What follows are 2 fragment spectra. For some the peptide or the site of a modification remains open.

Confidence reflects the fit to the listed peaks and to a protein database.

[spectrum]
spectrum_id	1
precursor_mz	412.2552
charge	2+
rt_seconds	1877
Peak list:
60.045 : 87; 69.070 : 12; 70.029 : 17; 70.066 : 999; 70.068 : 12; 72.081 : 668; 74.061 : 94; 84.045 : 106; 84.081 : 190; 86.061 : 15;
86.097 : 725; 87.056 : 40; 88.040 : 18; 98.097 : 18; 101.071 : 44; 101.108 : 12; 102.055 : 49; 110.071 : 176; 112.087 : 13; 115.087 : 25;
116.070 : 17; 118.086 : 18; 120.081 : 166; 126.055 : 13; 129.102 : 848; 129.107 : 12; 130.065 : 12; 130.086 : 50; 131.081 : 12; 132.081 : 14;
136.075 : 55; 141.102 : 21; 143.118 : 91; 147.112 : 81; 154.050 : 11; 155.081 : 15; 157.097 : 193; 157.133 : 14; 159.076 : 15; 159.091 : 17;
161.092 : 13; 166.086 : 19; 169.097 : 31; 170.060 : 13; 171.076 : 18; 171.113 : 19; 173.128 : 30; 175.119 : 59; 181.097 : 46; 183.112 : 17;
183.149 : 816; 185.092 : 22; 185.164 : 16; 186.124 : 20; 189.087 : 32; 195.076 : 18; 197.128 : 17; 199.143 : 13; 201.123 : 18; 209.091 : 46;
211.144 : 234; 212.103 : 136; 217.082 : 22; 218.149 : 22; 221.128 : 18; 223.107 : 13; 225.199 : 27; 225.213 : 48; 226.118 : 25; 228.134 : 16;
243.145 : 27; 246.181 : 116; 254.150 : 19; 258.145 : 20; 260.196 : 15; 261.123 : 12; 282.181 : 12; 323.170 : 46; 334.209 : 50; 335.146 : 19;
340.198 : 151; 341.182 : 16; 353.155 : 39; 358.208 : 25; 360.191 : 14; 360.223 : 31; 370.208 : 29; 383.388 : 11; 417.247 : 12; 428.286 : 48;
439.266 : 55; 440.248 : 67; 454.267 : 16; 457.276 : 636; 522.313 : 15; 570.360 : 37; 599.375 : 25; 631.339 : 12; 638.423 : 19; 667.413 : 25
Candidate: GVPIPNKV
Est. probability: 0.99
Peak assignments: 70.066 immonium P; 129.102 a2; 183.149 internal PI-CO; 86.097 immonium L/I; 72.081 immonium V; 457.276 y4; 211.144 internal PI; 157.097 b2; 84.081 immonium K-NH3; 340.198 internal PNK; 212.103 internal PN; 246.181 y2; 440.248 y4-NH3; 439.266 y4-H2O; 334.209 y6^2; 87.056 immonium N; 570.360 y5; 360.223 y3; 243.145 internal NK; 667.413 y6; 254.150 b3; 118.086 y1; 197.128 internal VP; 101.108 immonium K

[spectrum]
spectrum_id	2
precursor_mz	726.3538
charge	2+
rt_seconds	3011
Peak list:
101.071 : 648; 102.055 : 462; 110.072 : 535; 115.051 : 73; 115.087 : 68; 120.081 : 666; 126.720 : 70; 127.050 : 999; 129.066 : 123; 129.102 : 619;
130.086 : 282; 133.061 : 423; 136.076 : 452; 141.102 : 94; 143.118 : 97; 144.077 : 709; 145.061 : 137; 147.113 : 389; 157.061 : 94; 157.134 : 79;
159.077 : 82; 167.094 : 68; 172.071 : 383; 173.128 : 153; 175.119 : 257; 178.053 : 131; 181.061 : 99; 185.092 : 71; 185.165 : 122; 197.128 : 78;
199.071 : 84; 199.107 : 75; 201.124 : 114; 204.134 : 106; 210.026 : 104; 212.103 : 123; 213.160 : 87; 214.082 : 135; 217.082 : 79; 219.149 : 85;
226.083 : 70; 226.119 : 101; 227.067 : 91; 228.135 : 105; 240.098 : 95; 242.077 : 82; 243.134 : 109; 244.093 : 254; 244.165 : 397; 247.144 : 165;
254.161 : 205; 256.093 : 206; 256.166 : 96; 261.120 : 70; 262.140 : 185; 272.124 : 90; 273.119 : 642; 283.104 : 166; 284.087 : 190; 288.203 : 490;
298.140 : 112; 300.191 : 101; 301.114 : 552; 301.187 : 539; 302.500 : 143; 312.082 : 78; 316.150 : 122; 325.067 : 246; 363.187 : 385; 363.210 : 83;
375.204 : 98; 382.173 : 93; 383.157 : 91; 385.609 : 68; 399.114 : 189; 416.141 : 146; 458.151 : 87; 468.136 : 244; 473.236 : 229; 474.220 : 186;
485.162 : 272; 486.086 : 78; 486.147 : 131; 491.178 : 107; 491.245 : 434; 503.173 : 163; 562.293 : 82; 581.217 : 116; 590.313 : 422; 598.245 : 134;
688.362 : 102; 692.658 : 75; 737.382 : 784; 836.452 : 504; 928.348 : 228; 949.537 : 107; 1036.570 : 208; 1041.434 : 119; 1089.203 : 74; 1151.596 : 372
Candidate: [+57.0215]-NEDSLVFVQTDK
Est. probability: 0.60
Lower-ranked matches: NE[+57.0215]DSLVFVQTDK 0.20
Peak assignments, taking the likeliest candidate: 737.382 y6; 144.077 a1; 120.081 immonium F; 101.071 immonium Q; 273.119 a2; 129.102 y1-H2O; 301.114 b2; 836.452 y7; 102.055 immonium E; 491.245 y4; 590.313 y5; 147.113 y1; 363.187 y3; 172.071 b1; 1151.596 y10; 130.086 y1-NH3; 485.162 b4-H2O; 473.236 y4-H2O; 1036.570 y9; 284.087 b2-NH3; 399.114 b3-NH3; 474.220 y4-NH3; 262.140 y2; 283.104 b2-H2O; 247.144 internal VF; 503.173 b4; 173.128 internal SL-CO; 416.141 b3; 598.245 b5-H2O; 486.147 b4-NH3; 185.165 internal LV-CO; 316.150 internal DSL; 201.124 internal SL; 298.140 internal DSL-H2O; 949.537 y8; 228.135 internal VQ; 300.191 internal SLV; 375.204 internal FVQ; 213.160 internal LV; 219.149 internal VF-CO; 199.071 internal TD-H2O; 217.082 internal TD

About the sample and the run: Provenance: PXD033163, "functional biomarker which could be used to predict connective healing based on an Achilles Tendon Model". organism=Homo sapiens. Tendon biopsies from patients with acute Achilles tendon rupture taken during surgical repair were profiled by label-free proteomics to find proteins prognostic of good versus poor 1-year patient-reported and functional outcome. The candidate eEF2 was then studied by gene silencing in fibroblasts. For digestion, trypsin was used. For these spectra the fragmentation method was HCD.